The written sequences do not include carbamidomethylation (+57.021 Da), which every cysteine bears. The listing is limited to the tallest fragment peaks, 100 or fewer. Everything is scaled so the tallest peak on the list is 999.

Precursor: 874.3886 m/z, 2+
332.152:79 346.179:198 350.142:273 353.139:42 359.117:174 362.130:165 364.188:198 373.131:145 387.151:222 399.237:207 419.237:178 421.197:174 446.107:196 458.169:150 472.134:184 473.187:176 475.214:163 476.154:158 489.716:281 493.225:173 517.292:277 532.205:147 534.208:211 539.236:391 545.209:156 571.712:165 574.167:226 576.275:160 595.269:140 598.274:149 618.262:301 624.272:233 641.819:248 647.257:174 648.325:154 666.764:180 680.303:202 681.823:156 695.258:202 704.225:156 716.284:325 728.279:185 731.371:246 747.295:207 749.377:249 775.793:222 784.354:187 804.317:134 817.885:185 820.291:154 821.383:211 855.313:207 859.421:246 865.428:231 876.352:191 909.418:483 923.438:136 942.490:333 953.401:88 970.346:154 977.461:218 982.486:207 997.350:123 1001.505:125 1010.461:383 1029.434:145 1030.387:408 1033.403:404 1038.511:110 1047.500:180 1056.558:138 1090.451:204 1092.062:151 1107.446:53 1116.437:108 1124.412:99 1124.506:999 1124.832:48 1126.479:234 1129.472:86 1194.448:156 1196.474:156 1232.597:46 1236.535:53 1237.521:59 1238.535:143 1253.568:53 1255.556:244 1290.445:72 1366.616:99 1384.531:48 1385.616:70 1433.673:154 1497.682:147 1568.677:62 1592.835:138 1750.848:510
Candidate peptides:
#1 YSIMENTCTMTPTAK [very high]
Calculated monoisotopic mass: 1746.7627 Da
Explained intensity: 22%
Backbone bonds with an ion: 8 of 14
Termini: one end was not made by the enzyme
Fragment annotation:
1124.51,y10
909.42,y8
1010.46,y9
618.26,y11-18^2
517.29,y5
749.38,y7
731.37,y7-18
624.27,b5
346.18,b3-18
364.19,b3
784.35,y14-17^2
1497.68,y13
1236.54,y11-17
1253.57,y11

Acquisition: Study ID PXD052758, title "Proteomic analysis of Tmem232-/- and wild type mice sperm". Sample species: Mus musculus. Recorded for this sample: material: sperm from caudal epididymis; time: 8 weeks old; multiplexed genotypes: Tmem232 knockout and wild type. Protease used: trypsin. Mass spectrometer used: timsTOF Pro. The peak lists were processed by MaxQuant, which moves fragments of known charge to their 1+ m/z.